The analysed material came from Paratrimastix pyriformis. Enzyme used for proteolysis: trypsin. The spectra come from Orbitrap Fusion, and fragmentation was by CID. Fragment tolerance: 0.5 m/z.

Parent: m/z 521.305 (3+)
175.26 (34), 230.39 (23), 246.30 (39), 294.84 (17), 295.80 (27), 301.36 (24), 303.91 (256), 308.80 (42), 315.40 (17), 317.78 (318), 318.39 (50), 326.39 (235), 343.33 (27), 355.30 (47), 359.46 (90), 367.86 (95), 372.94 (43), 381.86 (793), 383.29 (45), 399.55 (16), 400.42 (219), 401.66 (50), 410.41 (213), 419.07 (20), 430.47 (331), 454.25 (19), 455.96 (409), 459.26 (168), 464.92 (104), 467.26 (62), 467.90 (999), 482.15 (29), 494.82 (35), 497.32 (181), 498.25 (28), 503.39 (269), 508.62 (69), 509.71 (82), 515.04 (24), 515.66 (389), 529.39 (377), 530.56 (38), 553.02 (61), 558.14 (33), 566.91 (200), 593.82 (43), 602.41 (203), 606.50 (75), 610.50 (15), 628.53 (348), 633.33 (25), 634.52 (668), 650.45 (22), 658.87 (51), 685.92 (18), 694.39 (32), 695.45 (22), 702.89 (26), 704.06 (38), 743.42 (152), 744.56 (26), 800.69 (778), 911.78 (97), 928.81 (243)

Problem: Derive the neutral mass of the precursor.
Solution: It is 1560.893 Da, since (m/z − 1.00728) × 3 gives that value.

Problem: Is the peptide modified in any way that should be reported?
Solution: Modified: yes (a TMT 6/10/11-plex tag on the N-terminus).

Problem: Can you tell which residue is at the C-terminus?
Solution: Arginine, written R.

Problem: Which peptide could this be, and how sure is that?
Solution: [TMT6plex]-LGPHQGDVVALAR, firm, 99%

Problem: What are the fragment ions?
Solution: 175.26 -> y1, 246.30 -> y2, 317.78 -> b4++, 343.33 -> b1, 359.46 -> y3, 381.86 -> b5++, 400.42 -> b2, 410.41 -> b6++, 430.47 -> y4, 464.92 -> y9++, 467.90 -> b7++, 497.32 -> b3, 498.25 -> b3 isotope, 515.66 -> prec-H2O+++, 529.39 -> y5, 530.56 -> y5 isotope, 566.91 -> b9++, 602.41 -> b10++, 628.53 -> y6, 634.52 -> b4, 743.42 -> y7, 800.69 -> y8, 928.81 -> y9

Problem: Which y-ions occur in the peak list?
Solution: y1, y2, y3, y4, y5, y6, y7, y8 and y9.

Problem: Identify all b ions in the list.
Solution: b1, b2, b3, b4, b5, b6, b7, b9 and b10.

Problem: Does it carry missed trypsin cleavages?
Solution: Missed sites: 0.